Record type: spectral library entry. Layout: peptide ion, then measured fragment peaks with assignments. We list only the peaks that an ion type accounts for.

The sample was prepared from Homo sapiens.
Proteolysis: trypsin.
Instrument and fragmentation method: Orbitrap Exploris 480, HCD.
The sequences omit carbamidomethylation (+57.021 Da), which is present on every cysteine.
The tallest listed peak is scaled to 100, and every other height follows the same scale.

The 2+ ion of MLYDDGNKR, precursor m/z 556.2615
136.075 18 Y immonium
175.118 9 y1
217.136 89 a2
245.131 26 b2
249.158 5 internal LY-CO
277.153 1 internal LY
279.096 2 internal YD
295.154 3 y5^2
303.212 2 y2
352.668 3 y6^2
392.179 1 internal LYD
394.122 1 internal YDD
408.192 2 b3
425.687 2 y7-NH3^2
434.199 29 y7^2
474.276 18 y4
481.738 1 y8-H2O^2
490.740 17 y8^2
572.275 1 y5-NH3
589.302 24 y5
686.313 2 y6-H2O
687.303 2 y6-NH3
704.328 42 y6
849.379 4 y7-H2O
850.365 4 y7-NH3
867.391 100 y7
980.473 19 y8
Chance of being right: 99%

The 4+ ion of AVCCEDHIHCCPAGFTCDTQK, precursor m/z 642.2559
120.080 80 F immonium
129.102 22 y1-H2O
133.043 36 C(cam) immonium
143.117 100 a2
147.113 9 y1
171.113 26 b2
321.067 8 internal CC
376.217 16 y3
376.666 19 y6^2
377.113 9 internal TCD
469.700 9 y8-H2O^2
481.507 15 b11^3
491.245 22 y4
651.273 66 y5
721.752 88 b11^2
734.325 8 y6-H2O
752.323 95 y6
799.294 16 y19^3
805.804 20 b13^2
834.309 52 b14^2
899.397 19 y7
907.864 9 b15^2
938.402 10 y8-H2O
956.412 54 y8
1027.451 8 y9
1029.916 11 y17-NH3^2
1106.478 11 y10-H2O
1124.499 14 y10
Chance of being right: 99%

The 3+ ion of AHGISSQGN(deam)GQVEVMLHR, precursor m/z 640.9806
175.118 34 y1
209.102 47 b2
266.123 13 b3
312.175 21 y2
379.205 14 b4
392.709 13 y6^2
425.258 18 y3
466.241 14 b5
556.299 37 y4
655.366 42 y5
681.336 22 b7
738.353 15 b8
771.872 13 y14^2
784.409 100 y6
853.382 18 b9
856.930 19 y16^2
883.482 41 y7
910.396 14 b10
1038.446 29 b11
1240.603 13 y11
Chance of being right: 98%

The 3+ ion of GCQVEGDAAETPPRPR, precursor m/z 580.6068
133.043 6 C(cam) immonium
175.119 9 y1
190.064 11 a2
218.059 31 b2
289.098 9 internal CQ
346.116 21 b3
362.217 7 y6^2
445.185 5 b4
462.254 5 y8^2
497.774 36 y9^2
555.290 7 y10^2
583.798 63 y11^2
622.380 10 y5
639.311 12 y12-H2O^2
648.318 100 y12^2
697.853 80 y13^2
752.882 10 y14-H2O^2
753.368 36 y14-NH3^2
761.882 55 y14^2
Chance of being right: 99%

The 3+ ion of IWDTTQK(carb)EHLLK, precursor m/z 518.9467
129.102 22 y1-H2O
130.085 17 y1-NH3
147.112 39 y1
159.091 37 W immonium
260.196 28 y2
272.174 49 a2
300.170 25 b2
373.280 10 y3
403.159 100 internal WDT
461.255 9 y7-NH3^2
510.339 17 y4
511.784 10 y8-NH3^2
562.304 10 y9-NH3^2
570.821 17 y9^2
619.820 28 y10-NH3^2
628.332 43 y10^2
639.385 15 y5
712.857 34 y11-NH3^2
721.371 35 y11^2
793.451 12 y6-NH3
810.476 18 y6
921.510 11 y7-NH3
1039.592 13 y8
Chance of being right: 90%

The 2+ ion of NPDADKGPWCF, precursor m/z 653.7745
120.080 100 F immonium
133.043 34 C(cam) immonium
159.091 44 W immonium
166.086 24 y1
184.107 16 a2
185.092 10 internal PD-CO
195.075 20 b2-NH3
212.102 25 b2
213.086 9 internal PD
308.105 15 y2-H2O
310.103 13 b3-NH3
326.115 80 y2
327.123 17 b3
469.254 17 internal KGPW
491.227 9 b9^2
501.188 9 internal GPWC
596.754 58 y10^2
609.242 14 y4
645.270 10 prec-NH3^2
666.271 20 y5
794.358 16 y6
909.390 26 y7
964.416 13 b9-NH3
980.424 46 y8
1095.452 47 y9
Chance of being right: 99%